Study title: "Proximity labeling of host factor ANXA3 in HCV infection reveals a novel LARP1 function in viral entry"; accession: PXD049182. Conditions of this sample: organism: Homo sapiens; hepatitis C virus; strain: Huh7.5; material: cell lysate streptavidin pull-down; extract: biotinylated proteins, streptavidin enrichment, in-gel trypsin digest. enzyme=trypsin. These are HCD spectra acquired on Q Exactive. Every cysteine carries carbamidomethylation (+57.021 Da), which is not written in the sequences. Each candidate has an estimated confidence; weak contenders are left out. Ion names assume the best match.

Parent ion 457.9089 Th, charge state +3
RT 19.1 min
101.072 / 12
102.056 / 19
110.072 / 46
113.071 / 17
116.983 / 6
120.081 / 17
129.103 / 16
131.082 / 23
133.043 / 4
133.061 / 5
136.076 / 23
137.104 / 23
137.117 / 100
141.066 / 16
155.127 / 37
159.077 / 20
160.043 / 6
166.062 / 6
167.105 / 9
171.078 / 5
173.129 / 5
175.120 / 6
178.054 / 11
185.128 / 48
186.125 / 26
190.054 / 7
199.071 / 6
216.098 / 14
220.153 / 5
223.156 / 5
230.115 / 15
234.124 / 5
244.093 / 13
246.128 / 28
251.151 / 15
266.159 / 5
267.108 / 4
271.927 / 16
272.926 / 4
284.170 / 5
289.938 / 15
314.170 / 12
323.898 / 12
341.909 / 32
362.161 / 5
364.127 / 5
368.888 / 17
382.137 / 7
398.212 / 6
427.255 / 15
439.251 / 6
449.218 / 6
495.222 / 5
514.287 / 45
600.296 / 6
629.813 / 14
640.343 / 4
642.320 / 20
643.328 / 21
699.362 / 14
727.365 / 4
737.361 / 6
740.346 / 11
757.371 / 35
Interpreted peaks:
* 155.127 = y1 +K[Label:13C(6)15N(2)]
* 284.170 = y2 +E
* 398.212 = y3 +N
* 640.343 = y5 +EI
* 439.251 = y7^2 +TK[Label:13C(6)15N(2)]
* 629.813 = y10^2 +HED
* 251.151 = b2 +IH
* 495.222 = b4 +ED
* 137.117 = y1-18
* 266.159 = y2-18
* 600.296 = b10-18^2
* 223.156 = a2
* 102.056 = immonium E
* 110.072 = immonium H
Top hit: IHEDTK[Label:13C(6)15N(2)]EINEK[Label:13C(6)15N(2)]
Chance of being right: 0.90
Calculated mass: 1370.7013 Da
Error: +2.6 ppm
Matched intensity: 28%
Cleavages seen: 7 of 10
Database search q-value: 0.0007
Measured neutral mass: 1370.705 Da
Residues whose order the peaks leave open: E3-D4, T5-K6, E7-I8